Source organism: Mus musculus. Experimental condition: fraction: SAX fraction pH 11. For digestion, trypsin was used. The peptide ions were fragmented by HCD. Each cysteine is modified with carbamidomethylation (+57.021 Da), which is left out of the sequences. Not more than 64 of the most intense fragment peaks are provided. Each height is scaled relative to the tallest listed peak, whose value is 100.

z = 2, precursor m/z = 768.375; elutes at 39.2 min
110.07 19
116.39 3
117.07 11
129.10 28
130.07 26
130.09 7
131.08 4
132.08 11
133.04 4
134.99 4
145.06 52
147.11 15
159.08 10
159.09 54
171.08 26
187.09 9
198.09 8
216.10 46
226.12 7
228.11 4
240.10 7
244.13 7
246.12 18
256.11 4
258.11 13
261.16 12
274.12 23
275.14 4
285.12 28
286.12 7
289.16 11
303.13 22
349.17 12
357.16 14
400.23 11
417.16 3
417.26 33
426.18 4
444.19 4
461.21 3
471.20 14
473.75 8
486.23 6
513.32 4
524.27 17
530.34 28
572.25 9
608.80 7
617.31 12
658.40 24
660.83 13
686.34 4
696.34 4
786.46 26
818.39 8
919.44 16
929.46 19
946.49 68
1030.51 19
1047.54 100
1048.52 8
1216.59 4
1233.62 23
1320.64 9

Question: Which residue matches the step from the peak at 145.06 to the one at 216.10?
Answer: A gap of 71.04 fits alanine (A), residue mass 71.04.

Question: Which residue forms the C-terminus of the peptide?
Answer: That is lysine (K).

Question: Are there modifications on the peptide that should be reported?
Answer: No, none to report.

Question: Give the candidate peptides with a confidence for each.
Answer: SGASWTCQQLRNK
Match confidence: firm, 99%

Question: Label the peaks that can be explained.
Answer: 117.07 (a2), 129.10 (y1-H2O), 130.09 (y1-NH3), 131.08 (internal-AS-CO), 133.04 (imm. C(cam)), 145.06 (b2), 147.11 (y1), 159.08 (internal-AS), 159.09 (imm. W), 198.09 (b3-H2O), 216.10 (b3), 244.13 (y2-NH3), 246.12 (internal-SW-CO), 256.11 (internal-SW-H2O), 261.16 (y2), 274.12 (internal-SW), 275.14 (a4), 285.12 (b4-H2O), 303.13 (b4), 400.23 (y3-NH3), 417.16 (internal-CQQ), 417.26 (y3), 471.20 (b5-H2O), 473.75 (y7^2+), 513.32 (y4-NH3), 524.27 (y8^2+), 530.34 (y4), 572.25 (b6-H2O), 608.80 (y9-NH3^2+), 617.31 (y9^2+), 658.40 (y5), 660.83 (y10^2+), 696.34 (y11^2+), 786.46 (y6), 929.46 (y7-NH3), 946.49 (y7), 1030.51 (y8-NH3), 1047.54 (y8), 1216.59 (y9-NH3), 1233.62 (y9), 1320.64 (y10)